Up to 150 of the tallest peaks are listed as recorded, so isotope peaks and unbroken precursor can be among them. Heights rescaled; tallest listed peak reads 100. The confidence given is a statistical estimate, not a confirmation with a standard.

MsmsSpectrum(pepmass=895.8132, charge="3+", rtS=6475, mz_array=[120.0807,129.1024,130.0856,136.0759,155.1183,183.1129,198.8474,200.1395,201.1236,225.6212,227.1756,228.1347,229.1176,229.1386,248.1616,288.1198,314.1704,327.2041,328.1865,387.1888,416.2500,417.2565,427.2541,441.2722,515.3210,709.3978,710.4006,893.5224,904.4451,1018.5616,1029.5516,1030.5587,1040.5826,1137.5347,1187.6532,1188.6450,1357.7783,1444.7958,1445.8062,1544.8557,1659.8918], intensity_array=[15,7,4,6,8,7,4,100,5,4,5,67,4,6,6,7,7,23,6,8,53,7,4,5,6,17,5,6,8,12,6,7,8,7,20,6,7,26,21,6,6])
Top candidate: NIVTGEVSDLNVSGLFFAIGHVPATK, strong
Theoretical neutral mass: 2684.4174 Da; Error: +0.2 ppm; Backbone bonds with an ion: 11 of 25; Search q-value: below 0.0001; Protein match: Thioredoxin reductase (A0A3Q7F5X6); Protein positions: 233-258; Observed mass: 2684.418 Da
Fragment assignments: 248.16 y2 +TK | 416.25 y4 +PA | 515.32 y5 +V | 709.40 y7 +GH | 893.52 y9 +AI | 1040.58 y10 +F | 1187.65 y11 +F | 1357.78 y13 +GL | 1444.80 y14 +S | 228.13 b2 +NI | 327.20 b3 +V | 129.10 y1-H2O | 130.09 y1-NH3 | 200.14 a2 | 183.11 VT-H2O internal | 201.12 VT internal | 229.12 EV internal | 288.12 TGE internal | 387.19 VTGE internal | 120.08 immonium F | 229.14 b2 M+1 | 417.26 y4 M+1 | 710.40 y7 M+1 | 1445.81 y14 M+1

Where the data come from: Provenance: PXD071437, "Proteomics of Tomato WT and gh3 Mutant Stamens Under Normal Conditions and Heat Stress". Sample: Solanum lycopersicum. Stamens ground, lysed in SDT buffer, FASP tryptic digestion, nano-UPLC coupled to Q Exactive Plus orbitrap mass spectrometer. Conditions of this sample: strain: Micro-Tom; material: stamens from 10 mm floral buds. The protein sample was treated with trypsin for digestion.